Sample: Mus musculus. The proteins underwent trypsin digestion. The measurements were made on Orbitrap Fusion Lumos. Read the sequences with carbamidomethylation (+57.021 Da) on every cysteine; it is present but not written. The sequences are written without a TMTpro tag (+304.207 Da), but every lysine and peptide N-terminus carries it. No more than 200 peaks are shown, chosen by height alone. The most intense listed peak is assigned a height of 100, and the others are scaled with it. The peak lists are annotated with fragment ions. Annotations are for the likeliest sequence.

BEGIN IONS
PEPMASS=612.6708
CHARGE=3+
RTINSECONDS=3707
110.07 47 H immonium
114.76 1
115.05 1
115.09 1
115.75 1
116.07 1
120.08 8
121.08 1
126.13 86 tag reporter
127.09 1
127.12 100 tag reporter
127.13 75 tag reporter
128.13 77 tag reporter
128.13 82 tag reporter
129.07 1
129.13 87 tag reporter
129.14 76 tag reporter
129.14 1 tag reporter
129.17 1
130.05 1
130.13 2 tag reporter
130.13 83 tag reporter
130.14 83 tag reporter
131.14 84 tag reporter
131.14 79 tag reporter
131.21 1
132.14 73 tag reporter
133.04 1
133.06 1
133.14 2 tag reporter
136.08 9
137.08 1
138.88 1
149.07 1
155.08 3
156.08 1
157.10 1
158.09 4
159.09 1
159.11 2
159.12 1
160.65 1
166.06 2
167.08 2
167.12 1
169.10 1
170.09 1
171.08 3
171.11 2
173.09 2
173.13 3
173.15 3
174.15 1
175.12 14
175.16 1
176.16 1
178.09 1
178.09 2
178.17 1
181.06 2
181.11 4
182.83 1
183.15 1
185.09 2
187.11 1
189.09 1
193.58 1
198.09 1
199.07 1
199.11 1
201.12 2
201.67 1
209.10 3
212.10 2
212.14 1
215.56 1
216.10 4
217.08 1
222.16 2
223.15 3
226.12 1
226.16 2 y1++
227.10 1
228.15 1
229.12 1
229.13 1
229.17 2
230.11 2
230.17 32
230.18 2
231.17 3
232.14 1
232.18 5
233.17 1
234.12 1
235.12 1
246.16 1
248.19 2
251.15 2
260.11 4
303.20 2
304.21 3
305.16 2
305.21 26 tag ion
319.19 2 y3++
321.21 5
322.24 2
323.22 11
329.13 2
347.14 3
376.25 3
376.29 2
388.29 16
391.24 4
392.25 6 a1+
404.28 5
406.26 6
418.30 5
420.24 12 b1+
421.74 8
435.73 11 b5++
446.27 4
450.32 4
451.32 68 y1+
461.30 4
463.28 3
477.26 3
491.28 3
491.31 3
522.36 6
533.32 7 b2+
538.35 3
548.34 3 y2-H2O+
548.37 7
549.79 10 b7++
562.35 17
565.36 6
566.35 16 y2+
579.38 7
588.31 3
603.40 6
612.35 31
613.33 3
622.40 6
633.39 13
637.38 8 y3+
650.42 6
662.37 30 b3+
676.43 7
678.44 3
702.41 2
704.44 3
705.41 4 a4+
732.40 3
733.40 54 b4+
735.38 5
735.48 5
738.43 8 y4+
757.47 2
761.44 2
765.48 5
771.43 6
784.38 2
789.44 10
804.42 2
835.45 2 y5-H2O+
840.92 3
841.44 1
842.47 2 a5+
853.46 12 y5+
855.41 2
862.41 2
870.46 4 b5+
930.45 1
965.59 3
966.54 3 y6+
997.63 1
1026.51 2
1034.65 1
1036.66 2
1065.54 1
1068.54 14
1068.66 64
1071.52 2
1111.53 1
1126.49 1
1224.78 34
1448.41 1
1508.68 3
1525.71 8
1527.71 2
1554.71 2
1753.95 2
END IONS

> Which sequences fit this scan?
DLEAHIDTAN(+0.98)K
Reliability: 0.98
Competing matches: n/a

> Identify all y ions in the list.
y1, y2, y3, y4, y5 and y6.

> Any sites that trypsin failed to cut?
Missed sites: 0.

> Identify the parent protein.
Myosin-9 (Myh9, Q8VDD5), residues 1621 to 1631.

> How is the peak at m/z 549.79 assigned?
For m/z 549.79, the assignment is b7++: the first 7 residues (DLEAHID), charge 2+.